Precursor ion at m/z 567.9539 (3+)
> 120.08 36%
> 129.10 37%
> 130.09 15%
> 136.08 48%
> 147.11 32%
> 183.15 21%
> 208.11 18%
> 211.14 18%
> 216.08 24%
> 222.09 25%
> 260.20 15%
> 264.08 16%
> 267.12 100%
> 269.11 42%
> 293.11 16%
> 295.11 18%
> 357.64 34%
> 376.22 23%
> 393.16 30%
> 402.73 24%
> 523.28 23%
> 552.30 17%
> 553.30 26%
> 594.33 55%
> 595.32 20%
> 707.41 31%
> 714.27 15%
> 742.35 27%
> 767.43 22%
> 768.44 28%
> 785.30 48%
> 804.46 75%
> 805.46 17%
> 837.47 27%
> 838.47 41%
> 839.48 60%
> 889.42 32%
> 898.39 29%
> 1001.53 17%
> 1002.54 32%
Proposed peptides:
1) C[Carbamidomethyl]MVGHEALPLAFTQK (0.99)
Chemical formula: C75H120N20O21S2 | Calculated mass: 1700.8378 Da | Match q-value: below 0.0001 | Precursor neutral mass: 1700.840 Da | Order taken from the database: C1-H5, T13-Q14
Assigned peaks: 147.11 y1+, 376.22 y3+, 523.28 y4+, 594.33 y5+, 707.41 y6+, 804.46 y7+, 402.73 y7++, 293.11 b5++, 714.27 b6+, 357.64 b6++, 785.30 b7+, 393.16 b7++, 898.39 b8+, 129.10 y1-H2O+, 130.09 y1-NH3+, 264.08 a2+, 183.15 LP-CO internal, 211.14 LP internal, 120.08 immonium F

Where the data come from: The sample was prepared from Homo sapiens. Sample details: material: L-PRF conditioned medium; extract: conditioned medium, 3 kDa ultrafiltration. Proteins were digested with trypsin. Recorded with HCD fragmentation (instrument: LTQ Orbitrap Elite).